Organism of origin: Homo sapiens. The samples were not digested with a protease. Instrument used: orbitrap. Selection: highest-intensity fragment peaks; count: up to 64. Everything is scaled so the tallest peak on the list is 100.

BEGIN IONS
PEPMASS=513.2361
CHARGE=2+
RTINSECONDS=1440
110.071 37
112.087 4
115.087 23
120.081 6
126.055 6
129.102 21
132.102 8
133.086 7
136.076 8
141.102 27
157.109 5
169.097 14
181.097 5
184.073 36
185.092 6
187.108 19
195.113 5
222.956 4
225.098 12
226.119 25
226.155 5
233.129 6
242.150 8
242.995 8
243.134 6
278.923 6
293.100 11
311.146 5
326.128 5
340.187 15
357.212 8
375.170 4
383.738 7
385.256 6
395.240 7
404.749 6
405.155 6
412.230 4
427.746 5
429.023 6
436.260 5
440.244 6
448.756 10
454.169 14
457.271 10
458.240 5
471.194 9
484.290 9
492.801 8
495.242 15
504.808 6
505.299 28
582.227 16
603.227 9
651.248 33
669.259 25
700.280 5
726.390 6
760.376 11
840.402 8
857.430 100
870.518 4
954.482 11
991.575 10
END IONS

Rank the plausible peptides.
HSNDQSPQI, 99%

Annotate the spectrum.
110.071	H immonium
132.102	y1
225.098	b2
242.150	y2-H2O
243.134	y2-NH3
311.146	a3
326.128	b6-H2O++
340.187	y3-NH3
357.212	y3
454.169	b4
582.227	b5
651.248	b6-H2O
669.259	b6

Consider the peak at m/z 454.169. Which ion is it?
m/z: 454.169 | Ion: b4 | Description: the first 4 residues (HSND), charge 1+

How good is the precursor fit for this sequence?
From the calculated m/z, 513.2360, an error of +0.3 ppm follows.